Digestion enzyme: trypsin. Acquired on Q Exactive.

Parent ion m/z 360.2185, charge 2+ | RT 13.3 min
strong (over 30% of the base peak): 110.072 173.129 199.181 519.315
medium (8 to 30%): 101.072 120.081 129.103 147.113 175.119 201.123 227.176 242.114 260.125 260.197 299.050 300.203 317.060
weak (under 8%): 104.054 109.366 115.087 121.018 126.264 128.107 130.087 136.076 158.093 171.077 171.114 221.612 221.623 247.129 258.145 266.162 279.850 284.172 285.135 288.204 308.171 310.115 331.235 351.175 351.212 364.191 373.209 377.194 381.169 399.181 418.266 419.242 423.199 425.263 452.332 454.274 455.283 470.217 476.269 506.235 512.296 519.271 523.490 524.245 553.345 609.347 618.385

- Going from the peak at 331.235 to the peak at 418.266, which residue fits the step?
  That is a gap of 87.031, so it matches serine (S) (residue mass 87.032).

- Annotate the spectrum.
  129.103 [y1-H2O] | 130.087 [y1-NH3] | 147.113 [y1] | 173.129 [a2] | 201.123 [b2] | 242.114 [int(TSA-H2O)] | 260.125 [int(TSA)] | 260.197 [y2] | 331.235 [y3] | 351.212 [precursor-H2O^2] | 373.209 [int(TSAL)] | 418.266 [y4] | 519.315 [y5] | 618.385 [y6]

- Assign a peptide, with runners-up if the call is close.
  TVTSALK (99%)

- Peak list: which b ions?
  b2.

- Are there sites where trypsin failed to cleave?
  Zero.

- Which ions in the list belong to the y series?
  y1, y2, y3, y4, y5 and y6.